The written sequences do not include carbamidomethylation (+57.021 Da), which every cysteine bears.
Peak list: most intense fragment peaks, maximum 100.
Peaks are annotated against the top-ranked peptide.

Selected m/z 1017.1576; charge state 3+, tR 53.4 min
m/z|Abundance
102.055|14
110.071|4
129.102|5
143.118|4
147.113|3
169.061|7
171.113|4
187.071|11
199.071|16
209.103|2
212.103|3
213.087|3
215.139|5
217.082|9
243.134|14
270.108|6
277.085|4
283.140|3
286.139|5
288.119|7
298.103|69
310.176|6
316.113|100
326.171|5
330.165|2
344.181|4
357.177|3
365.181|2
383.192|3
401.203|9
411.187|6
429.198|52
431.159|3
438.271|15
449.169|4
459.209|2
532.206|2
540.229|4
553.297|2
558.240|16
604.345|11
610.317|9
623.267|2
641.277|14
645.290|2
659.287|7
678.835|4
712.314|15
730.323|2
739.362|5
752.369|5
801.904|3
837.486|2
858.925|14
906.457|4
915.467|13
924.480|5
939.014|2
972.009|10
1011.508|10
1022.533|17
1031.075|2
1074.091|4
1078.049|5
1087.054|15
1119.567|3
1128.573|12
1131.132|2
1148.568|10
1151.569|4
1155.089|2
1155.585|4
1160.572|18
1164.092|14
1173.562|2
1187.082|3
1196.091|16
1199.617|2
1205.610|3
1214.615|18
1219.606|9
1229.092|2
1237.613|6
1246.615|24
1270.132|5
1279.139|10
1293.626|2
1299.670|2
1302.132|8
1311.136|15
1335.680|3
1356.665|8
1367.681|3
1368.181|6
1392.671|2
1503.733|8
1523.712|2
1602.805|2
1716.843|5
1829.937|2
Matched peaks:
316.11 → b_3
298.10 → b_3-H2O
429.20 → b_4
1246.62 → y_22 2+
1214.62 → y_22-CH4SO 2+
1160.57 → y_20 2+
1022.53 → y_18 2+
199.07 → int. SE-H2O
558.24 → b_5
1196.09 → y_21 2+
438.27 → y_3
1311.14 → y_23 2+
712.31 → b_7-H2O
1087.05 → y_19 2+
641.28 → b_6-H2O
102.06 → immonium E
1164.09 → y_21-CH4SO 2+
243.13 → int. EL
858.93 → y_15 2+
915.47 → y_16 2+
1128.57 → y_20-CH4SO 2+
187.07 → b_2
972.01 → y_17 2+
1011.51 → y_9
1148.57 → y_10
1279.14 → y_23-CH4SO 2+
1219.61 → y_11
610.32 → y_5
217.08 → int. SE
401.20 → a_4
1302.13 → y_23-H2O 2+
1356.67 → y_12
1503.73 → y_13
659.29 → b_6
288.12 → a_3
169.06 → b_2-H2O
1368.18 → y_24 2+ 13C
411.19 → b_4-H2O
310.18 → y_2
1237.61 → y_22-H2O 2+
752.37 → y_13 2+
1716.84 → y_15
1078.05 → y_19-H2O 2+
924.48 → y_8
129.10 → y_1-H2O
326.17 → int. LET-H2O
215.14 → int. TL
739.36 → y_6
678.84 → y_12 2+
344.18 → int. LET
449.17 → int. ETAM[+15.9949]
1151.57 → y_20-H2O 2+
110.07 → immonium H
540.23 → b_5-H2O
277.09 → int. M[+15.9949]E
1367.68 → y_24 2+
1187.08 → y_21-H2O 2+
801.90 → y_14 2+
147.11 → y_1
1335.68 → y_24-CH4SO 2+
730.32 → b_7
330.17 → int. SEL
1602.81 → y_14
1829.94 → y_16
553.30 → y_4
459.21 → int. SELE
209.10 → int. HA
Peptide: [+42.0106]-GSELETAM[+15.9949]ETLINVFHAHSGKEGDKYK
How sure: 99%
Next best: nothing close
Molecular formula: C132H205N35O46S
Mass error: +0.4 ppm
Cleavages seen: 24 of 26
From protein: Protein S100-A1 (S100A1, P23297)
Protein positions: 2-28
Protein's organism: Homo sapiens

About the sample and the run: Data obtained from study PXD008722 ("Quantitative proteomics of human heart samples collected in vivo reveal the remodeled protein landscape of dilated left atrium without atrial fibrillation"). The material is from Homo sapiens. Sample details: material: right atrium biopsy; clinical group: mitral valve regurgitation; fraction: 5. For digestion, trypsin was used. Instrument and fragmentation method: Q Exactive, HCD.